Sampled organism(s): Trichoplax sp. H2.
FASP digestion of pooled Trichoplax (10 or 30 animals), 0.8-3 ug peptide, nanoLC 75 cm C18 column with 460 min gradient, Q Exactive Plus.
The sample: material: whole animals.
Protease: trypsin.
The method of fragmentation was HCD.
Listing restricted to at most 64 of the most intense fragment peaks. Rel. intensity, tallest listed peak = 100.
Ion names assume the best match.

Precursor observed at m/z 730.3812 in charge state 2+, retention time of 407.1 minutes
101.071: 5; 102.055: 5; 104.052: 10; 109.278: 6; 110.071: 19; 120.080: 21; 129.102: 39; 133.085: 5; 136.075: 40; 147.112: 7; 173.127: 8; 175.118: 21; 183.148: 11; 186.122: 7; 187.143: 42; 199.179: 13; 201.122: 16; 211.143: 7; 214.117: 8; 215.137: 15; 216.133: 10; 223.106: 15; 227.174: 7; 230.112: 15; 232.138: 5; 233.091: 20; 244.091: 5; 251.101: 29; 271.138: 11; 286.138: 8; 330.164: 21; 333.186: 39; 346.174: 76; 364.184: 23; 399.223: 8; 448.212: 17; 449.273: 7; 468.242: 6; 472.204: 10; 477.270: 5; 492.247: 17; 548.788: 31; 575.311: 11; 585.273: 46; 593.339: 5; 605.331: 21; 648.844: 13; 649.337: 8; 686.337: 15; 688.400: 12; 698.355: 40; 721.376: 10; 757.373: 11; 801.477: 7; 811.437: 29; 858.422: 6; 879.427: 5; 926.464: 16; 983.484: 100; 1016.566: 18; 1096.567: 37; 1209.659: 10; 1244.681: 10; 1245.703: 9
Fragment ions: 175.118 (y1) | 232.138 (y2) | 333.186 (y3) | 448.212 (y4) | 585.273 (y5) | 698.355 (y6) | 811.437 (y7) | 926.464 (y8) | 983.484 (y9) | 492.247 (y9^2+) | 1096.567 (y10) | 548.788 (y10^2+) | 1209.659 (y11) | 605.331 (y11^2+) | 648.844 (y12^2+) | 251.101 (b2) | 364.184 (b3) | 477.270 (b4) | 233.091 (b2-H2O) | 346.174 (b3-H2O) | 223.106 (a2) | 449.273 (a4) | 721.376 (parent-H2O^2+) | 173.127 (int. SL-CO) | 199.179 (int. LL-CO) | 201.122 (int. SL) | 227.174 (int. LL) | 286.138 (int. LGD) | 399.223 (int. LLGD) | 110.071 (immonium H) | 136.075 (immonium Y)
Possible sequences:
1. YSLLGDILHDTGR (confidence 0.99)
Modifications: none | Formula: C64H102N18O21 | Calculated monoisotopic mass: 1458.7467 Da | Error: +0.8 ppm | Explained intensity: 66% | Bonds covered: 12 of 12 | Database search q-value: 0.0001 | Source protein: Peroxisomal bifunctional enzyme (TRIADDRAFT_63801, B3RQJ3) | Stretches of unproven order: none